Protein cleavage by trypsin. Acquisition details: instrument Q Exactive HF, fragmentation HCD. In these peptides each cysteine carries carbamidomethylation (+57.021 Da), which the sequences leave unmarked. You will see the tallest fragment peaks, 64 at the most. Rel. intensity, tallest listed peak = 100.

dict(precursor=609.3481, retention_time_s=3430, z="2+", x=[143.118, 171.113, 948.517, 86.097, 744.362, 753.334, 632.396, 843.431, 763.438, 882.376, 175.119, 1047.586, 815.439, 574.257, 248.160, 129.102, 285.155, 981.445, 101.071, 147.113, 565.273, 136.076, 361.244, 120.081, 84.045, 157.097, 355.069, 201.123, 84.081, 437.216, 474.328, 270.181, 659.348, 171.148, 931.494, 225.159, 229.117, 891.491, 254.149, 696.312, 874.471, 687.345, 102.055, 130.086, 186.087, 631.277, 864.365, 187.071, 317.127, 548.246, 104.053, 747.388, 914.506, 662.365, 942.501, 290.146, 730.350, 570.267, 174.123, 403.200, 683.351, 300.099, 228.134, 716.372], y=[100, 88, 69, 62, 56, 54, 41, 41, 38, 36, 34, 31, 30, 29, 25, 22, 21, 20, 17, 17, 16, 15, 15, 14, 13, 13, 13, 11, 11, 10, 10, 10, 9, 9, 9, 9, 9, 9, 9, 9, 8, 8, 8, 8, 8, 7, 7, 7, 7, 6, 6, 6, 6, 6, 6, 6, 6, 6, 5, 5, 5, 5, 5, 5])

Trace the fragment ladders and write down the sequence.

At charge 2+, a precursor m/z of 609.3481 gives a neutral mass of 1216.682 Da.

y ladder from the C-terminus, baseline water + proton = 19.018:
y1 147.113: +128.095 = K
y2 248.160: +101.047 = T
y3 361.244: +113.084 = L/I
y4 474.328: +113.084 = L/I
y6 632.396: +158.068 = a gap (could be A + S, or G + T, in either order)
y7 763.438: +131.042 = M
y8 891.491: +128.053 = Q
y9 948.517: +57.026 = G
y10 1047.586: +99.069 = V
Taking the last y ion from MH+ leaves 170.10 = a gap (could be A + V, or G + L/I, in either order)

From a start of one proton (1.007), the b ions read from the N-terminal end:
b2 171.113: +170.106 = a gap (could be A + V, or G + L/I, in either order)
b3 270.181: +99.068 = V

These singly charged ions give only part of the sequence: (170.106 Da)VGQM(158.068 Da)LLTK. Mass does not tell L from I, so L stands for either.

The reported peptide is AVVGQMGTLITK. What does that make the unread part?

170.106 Da is AV, whose residues add up to 170.106.
158.068 Da is GT, whose residues add up to 158.069.
Its calculated mass is 1216.685 Da, and the precursor gives 1216.682.

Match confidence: 99%
Fragment ions: 84.045 imm(Q-NH3), 84.081 imm(K-NH3), 86.097 imm(L/I), 101.071 imm(Q), 104.053 imm(M), 129.102 y(1)-H2O, 130.086 y(1)-NH3, 143.118 a(2), 147.113 y(1), 157.097 internal VG, 171.113 b(2), 186.087 internal GQ, 248.160 y(2), 270.181 b(3), 285.155 internal VGQ, 317.127 internal GQM, 361.244 y(3), 403.200 internal MGTL, 474.328 y(4), 632.396 y(6), 763.438 y(7), 874.471 y(8)-NH3, 891.491 y(8), 931.494 y(9)-NH3, 948.517 y(9), 1047.586 y(10)
Probable second peptide in the scan: SRDTNIGVVEGMQFDR, charge 3, m/z 608.63; its peaks: 175.119 y(1), 290.146 y(2), 437.216 y(3), 565.273 y(4), 574.257 b(5), 687.345 b(6), 696.312 y(5), 744.362 b(7), 753.334 y(6), 843.431 b(8), 882.376 y(7), 942.501 b(9), 981.445 y(8)